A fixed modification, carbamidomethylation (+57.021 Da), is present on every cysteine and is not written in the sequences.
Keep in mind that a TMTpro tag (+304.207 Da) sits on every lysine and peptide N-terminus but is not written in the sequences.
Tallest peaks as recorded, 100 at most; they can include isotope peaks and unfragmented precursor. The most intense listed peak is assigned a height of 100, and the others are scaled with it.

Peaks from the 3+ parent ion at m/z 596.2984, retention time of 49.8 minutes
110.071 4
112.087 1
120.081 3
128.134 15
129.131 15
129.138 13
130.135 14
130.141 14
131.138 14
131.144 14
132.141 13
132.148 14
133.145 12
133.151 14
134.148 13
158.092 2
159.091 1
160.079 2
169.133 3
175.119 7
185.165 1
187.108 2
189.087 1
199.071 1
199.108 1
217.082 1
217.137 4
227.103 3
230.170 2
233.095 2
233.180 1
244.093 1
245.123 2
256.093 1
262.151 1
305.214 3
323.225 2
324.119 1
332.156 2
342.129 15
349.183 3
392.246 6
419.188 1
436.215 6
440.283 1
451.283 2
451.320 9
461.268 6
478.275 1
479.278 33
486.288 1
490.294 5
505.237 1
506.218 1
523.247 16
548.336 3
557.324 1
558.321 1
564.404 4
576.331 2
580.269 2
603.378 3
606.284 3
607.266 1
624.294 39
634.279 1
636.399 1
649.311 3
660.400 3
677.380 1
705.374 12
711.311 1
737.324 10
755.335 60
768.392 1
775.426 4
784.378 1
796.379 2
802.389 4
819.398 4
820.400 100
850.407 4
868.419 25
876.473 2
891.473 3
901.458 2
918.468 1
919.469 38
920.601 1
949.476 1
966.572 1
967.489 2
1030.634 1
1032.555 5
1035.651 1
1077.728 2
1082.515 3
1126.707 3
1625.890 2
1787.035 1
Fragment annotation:
mz,ion
175.119,y1 +R
262.151,y2 +S
349.183,y3 +S
436.215,y4 +S
523.247,y5 +S
624.294,y6 +T
755.335,y7 +M
868.419,y8 +I
967.489,y9 +V
1082.515,y10 +D
606.284,y11++ +E
392.246,b1 +S
479.278,b2 +S
576.331,b3 +P
705.374,b4 +E
820.400,b5 +D
919.469,b6 +V
1032.555,b7 +I
158.092,y1-NH3
245.123,y2-NH3
332.156,y3-NH3
419.188,y4-NH3
505.237,y5-H2O
506.218,y5-NH3
607.266,y6-NH3
737.324,y7-H2O
850.407,y8-H2O
949.476,y9-H2O
461.268,b2-H2O
558.321,b3-H2O
802.389,b5-H2O
901.458,b6-H2O
451.283,a2
548.336,a3
677.380,a4
891.473,a6
189.087,int TS
199.108,int PE-CO
227.103,int PE
233.095,int MT
324.119,int PED-H2O
342.129,int PED
112.087,imm(R-NH3)
305.214,whole tag
128.134,reporter ion
129.131,reporter ion
129.138,reporter ion
130.135,reporter ion
130.141,reporter ion
131.138,reporter ion
131.144,reporter ion
132.141,reporter ion
132.148,reporter ion
133.145,reporter ion
133.151,reporter ion
134.148,reporter ion
Ranked matches:
* SSPEDVIMTSSSSR: very high
Modified residues: only the fixed ones; Elemental formula: C66[13C]7H124N18[15N]2O29S; Calculated monoisotopic mass: 1785.8739 Da; Share of listed intensity explained: 86%; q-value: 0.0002

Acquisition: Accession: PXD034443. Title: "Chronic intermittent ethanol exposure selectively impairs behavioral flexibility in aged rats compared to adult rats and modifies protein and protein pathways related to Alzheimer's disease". The material is from Rattus norvegicus. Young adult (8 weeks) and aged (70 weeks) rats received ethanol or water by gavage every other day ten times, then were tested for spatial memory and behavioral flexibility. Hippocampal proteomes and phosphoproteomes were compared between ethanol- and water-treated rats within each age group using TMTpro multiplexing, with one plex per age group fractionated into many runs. Recorded for this sample: material: hippocampus; time: aged (70 weeks old at start); tmt mix: ethanol gavage and water gavage rats; fraction: 17. Protein digestion was performed with trypsin. The mass spectrometer was Q Exactive HF.